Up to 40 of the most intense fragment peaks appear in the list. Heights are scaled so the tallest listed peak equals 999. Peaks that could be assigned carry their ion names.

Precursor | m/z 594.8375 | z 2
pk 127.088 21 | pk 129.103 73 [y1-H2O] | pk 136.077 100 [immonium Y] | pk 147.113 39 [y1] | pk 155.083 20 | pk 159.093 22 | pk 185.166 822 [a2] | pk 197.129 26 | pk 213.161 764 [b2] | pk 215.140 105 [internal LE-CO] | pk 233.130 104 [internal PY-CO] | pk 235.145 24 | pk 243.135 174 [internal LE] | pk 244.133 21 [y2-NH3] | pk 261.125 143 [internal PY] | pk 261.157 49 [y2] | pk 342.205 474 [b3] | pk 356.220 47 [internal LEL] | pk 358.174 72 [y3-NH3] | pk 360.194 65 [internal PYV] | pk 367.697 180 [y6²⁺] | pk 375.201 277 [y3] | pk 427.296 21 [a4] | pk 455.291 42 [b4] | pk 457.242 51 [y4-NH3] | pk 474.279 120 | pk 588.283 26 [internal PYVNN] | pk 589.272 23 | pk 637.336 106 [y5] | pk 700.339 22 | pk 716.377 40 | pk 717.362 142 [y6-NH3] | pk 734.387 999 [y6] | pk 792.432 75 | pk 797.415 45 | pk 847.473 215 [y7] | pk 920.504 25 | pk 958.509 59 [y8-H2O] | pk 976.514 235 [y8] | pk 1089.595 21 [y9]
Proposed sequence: VLELPYVNNK
Estimated probability: 0.99
Modifications: none | Species: Homo sapiens | Precursor neutral mass: 1187.660 Da | Residues whose order the peaks leave open: Y6-V7

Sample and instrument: The sample comes from Homo sapiens. Precursors were fragmented using HCD.